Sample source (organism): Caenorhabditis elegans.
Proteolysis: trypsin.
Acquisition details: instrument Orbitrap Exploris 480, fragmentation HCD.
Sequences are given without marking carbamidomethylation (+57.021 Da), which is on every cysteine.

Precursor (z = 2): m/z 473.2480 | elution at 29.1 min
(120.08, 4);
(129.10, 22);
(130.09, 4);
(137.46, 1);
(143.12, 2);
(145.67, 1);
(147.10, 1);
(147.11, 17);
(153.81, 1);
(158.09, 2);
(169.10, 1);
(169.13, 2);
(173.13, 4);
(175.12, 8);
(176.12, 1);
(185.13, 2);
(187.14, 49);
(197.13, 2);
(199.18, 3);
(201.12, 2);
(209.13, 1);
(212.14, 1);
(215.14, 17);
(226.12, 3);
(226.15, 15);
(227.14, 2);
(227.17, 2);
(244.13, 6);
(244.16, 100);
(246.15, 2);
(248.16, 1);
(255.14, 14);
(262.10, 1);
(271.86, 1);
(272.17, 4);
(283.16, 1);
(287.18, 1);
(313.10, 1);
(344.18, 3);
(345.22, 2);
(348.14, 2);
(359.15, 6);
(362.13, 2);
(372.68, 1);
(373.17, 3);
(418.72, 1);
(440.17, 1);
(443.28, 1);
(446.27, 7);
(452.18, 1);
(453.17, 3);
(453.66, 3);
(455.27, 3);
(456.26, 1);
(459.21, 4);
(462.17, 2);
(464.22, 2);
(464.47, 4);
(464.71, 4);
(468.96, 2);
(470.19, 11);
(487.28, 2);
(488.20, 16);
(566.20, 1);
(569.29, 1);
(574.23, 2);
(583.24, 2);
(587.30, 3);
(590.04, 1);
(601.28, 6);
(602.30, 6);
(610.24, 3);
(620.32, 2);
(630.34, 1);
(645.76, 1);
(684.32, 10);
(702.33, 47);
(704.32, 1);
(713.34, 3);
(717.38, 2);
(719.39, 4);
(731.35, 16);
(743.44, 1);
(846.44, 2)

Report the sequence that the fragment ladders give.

For precursor m/z 473.2480 and charge 2+: neutral mass 944.481 Da.

From the C-terminus, the y series, with water plus one proton (19.018) as its origin:
y1 147.11: +128.09 = K
y2 244.16: +97.05 = P
y4 487.28: +243.12 = maybe D + K, or G + W, or R + S; order not shown
y5 602.30: +115.02 = D
y6 731.35: +129.05 = E
From the end of the y ladder to the whole peptide (MH+): 214.14 = maybe L/I + T; order not shown

b series from the N-terminal end, starting value H+ (1.007):
b2 215.14: +214.13 = maybe L/I + T; order not shown
b3 344.18: +129.04 = E
b4 459.21: +115.03 = D
b5 587.30: +128.09 = K
b6 702.33: +115.03 = D
From the last b ion to the whole peptide (MH+ - H2O): 225.15 = maybe K + P; order not shown

Result: {214.13}EDKDPK, incomplete where a mass is shown.

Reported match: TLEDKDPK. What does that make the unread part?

214.13 = TL (calculated 214.132)
The whole peptide comes to 944.481 Da, against 944.481 measured.

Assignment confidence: 99%
Ions assigned: {"129.10": "y1-H2O", "130.09": "y1-NH3", "147.11": "y1", "187.14": "a2", "197.13": "b2-H2O", "215.14": "b2", "226.15": "y2-H2O", "227.14": "y2-NH3", "244.16": "y2", "344.18": "b3", "359.15": "internal-DKD", "373.17": "internal-EDK", "459.21": "b4", "487.28": "y4", "488.20": "internal-EDKD", "569.29": "b5-H2O", "587.30": "b5", "602.30": "y5", "684.32": "b6-H2O", "702.33": "b6", "713.34": "y6-H2O", "731.35": "y6"}